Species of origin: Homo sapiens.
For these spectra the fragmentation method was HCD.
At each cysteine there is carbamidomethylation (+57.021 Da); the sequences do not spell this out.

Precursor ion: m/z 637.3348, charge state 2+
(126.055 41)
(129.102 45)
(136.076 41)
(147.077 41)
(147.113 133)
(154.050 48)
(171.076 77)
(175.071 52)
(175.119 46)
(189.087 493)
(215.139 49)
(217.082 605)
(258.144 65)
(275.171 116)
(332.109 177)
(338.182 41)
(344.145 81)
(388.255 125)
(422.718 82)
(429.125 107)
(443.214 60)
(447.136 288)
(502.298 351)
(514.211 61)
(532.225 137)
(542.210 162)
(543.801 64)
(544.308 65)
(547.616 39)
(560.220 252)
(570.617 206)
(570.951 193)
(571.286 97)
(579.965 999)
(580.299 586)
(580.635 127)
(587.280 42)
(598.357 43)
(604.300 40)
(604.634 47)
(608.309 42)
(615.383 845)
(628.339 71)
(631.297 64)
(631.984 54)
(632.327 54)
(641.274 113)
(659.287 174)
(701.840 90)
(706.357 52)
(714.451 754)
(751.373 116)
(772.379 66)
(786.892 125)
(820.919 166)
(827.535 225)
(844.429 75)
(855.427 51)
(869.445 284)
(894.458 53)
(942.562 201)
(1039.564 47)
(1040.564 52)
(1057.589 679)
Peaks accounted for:
| m/z | ion |
|---|---|
| 147.113 | y1 +K |
| 275.171 | y2 +Q |
| 388.255 | y3 +L |
| 502.298 | y4 +N |
| 615.383 | y5 +L |
| 714.451 | y6 +V |
| 827.535 | y7 +L |
| 942.562 | y8 +D |
| 1057.589 | y9 +D |
| 217.082 | b2 +SE |
| 332.109 | b3 +D |
| 447.136 | b4 +D |
| 560.220 | b5 +L |
| 659.287 | b6 +V |
| 772.379 | b7 +L |
| 129.102 | y1-H2O |
| 258.144 | y2-NH3 |
| 598.357 | y5-NH3 |
| 1040.564 | y9-NH3 |
| 429.125 | b4-H2O |
| 542.210 | b5-H2O |
| 641.274 | b6-H2O |
| 189.087 | a2 |
| 532.225 | a5 |
| 631.297 | a6 |
| 344.145 | int(DDL) |
| 443.214 | int(DDLV) |
Ranked matches:
1. SEDDLVLNLQK: confident
Molecular formula: C54H92N14O21; Calculated mass: 1272.6561 Da; Error: -0.9 ppm; Matched intensity: 60%; Cleavages seen: 9 of 10; Protein's organism: Homo sapiens